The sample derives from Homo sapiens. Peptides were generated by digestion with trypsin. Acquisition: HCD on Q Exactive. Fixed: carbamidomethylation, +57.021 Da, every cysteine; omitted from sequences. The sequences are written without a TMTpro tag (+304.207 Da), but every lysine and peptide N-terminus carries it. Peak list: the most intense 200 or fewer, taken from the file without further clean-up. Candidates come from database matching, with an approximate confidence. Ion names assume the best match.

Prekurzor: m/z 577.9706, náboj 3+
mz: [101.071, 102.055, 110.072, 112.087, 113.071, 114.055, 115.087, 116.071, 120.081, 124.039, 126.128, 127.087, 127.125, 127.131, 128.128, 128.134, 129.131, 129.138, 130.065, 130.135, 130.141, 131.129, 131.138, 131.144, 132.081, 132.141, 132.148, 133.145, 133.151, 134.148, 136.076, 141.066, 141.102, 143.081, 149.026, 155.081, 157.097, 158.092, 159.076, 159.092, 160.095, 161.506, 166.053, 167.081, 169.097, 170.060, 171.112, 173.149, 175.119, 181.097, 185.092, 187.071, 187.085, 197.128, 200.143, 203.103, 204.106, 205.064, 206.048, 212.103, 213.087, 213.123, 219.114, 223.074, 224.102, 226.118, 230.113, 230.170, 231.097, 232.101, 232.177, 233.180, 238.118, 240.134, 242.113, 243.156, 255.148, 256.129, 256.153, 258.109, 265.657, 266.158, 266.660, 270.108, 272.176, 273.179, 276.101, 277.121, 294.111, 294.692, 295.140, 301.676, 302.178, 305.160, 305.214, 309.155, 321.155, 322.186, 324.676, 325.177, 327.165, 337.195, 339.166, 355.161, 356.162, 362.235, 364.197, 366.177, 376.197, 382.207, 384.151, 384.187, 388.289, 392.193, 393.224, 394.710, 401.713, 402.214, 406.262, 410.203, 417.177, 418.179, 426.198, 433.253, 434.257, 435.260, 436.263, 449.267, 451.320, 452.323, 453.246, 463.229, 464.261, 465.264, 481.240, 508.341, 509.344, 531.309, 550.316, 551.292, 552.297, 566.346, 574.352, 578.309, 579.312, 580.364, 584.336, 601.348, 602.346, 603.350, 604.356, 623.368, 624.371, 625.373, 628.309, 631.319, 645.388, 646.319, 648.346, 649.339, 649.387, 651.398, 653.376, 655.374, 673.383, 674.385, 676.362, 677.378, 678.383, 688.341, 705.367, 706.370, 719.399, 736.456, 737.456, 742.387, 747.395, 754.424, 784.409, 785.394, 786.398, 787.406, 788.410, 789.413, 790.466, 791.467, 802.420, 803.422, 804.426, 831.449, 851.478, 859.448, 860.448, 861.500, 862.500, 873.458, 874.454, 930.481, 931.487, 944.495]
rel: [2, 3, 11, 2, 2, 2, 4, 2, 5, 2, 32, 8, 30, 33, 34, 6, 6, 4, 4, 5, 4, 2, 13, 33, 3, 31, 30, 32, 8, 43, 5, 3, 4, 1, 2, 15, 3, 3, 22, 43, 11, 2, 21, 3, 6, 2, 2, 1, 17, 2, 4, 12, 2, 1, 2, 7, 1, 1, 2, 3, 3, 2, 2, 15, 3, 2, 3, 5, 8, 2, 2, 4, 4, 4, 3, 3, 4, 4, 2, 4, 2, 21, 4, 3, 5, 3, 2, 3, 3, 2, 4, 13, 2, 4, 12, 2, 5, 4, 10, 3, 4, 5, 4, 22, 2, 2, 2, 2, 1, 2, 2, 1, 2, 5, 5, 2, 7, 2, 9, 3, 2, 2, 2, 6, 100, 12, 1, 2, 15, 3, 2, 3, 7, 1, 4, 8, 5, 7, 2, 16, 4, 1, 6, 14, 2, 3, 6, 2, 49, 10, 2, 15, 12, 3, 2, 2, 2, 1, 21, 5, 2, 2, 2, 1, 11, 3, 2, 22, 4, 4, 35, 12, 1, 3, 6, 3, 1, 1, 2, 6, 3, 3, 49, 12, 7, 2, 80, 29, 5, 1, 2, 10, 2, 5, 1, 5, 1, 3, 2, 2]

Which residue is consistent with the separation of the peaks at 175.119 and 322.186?
It works out to 147.067, which fits phenylalanine (F) (residue mass 147.068).

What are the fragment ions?
175.119 y1 +R, 322.186 y2 +F, 393.224 y3 +A, 464.261 y4 +A, 551.292 y5 +S, 648.346 y6 +P, 324.676 y6²⁺, 705.367 y7 +G, 802.420 y8 +P, 401.713 y8²⁺, 873.458 y9 +A, 944.495 y10 +A, 434.257 b1 +E, 531.309 b2 +P, 602.346 b3 +A, 673.383 b4 +A, 788.410 b5 +D, 859.448 b6 +A, 930.481 b7 +A, 158.092 y1-NH3, 305.160 y2-NH3, 376.197 y3-NH3, 631.319 y6-NH3, 688.341 y7-NH3, 784.409 y8-H2O, 785.394 y8-NH3, 584.336 b3-H2O, 655.374 b4-H2O, 406.262 a1, 574.352 a3, 645.388 a4, 831.449 a6, 115.087 AA-CO internal, 127.087 PG-CO internal, 141.066 SA-H2O internal, 141.102 PA-CO internal, 143.081 AA internal, 155.081 PG internal, 157.097 PS-CO internal, 159.076 SA internal, 167.081 PS-H2O internal, 169.097 PA internal, 185.092 PS internal, 187.071 AD internal, 212.103 SAA-H2O internal, 219.114 AF internal, 224.102 GPS-H2O internal, 226.118 APG internal, 230.113 SAA internal, 238.118 PSA-H2O internal, 240.134 PAA internal, 242.113 GPS internal, 256.129 PSA internal, 258.109 AAD internal, 327.165 PSAA internal, 339.166 PGPS internal, 355.161 PAAD internal, 410.203 PGPSA internal, 426.198 PAADA internal, 481.240 PGPSAA internal, 102.055 immonium E, 112.087 immonium R-NH3, 120.081 immonium F, 305.214 intact tag, 126.128 reporter ion, 127.125 reporter ion, 127.131 reporter ion, 128.128 reporter ion, 128.134 reporter ion, 129.131 reporter ion, 129.138 reporter ion, 130.135 reporter ion, 130.141 reporter ion, 131.138 reporter ion, 131.144 reporter ion, 132.141 reporter ion, 132.148 reporter ion, 133.145 reporter ion, 133.151 reporter ion, 134.148 reporter ion, 325.177 y6²⁺+i, 356.162 PAAD internal+i, 402.214 y8²⁺+i, 435.260 b1+i, 436.263 b1+2i, 465.264 y4+i, 552.297 y5+i, 603.350 b3+i, 604.356 b3+2i, 674.385 b4+i, 706.370 y7+i, 786.398 y8-NH3+i, 787.406 y8-NH3+2i, 789.413 b5+i, 803.422 y8+i, 804.426 y8+2i, 860.448 b6+i, 874.454 y9+i, 931.487 b7+i

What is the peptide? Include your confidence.
#1 EPAADAAPGPSAAFR	0.99

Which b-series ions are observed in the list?
b1, b2, b3, b4, b5, b6 and b7.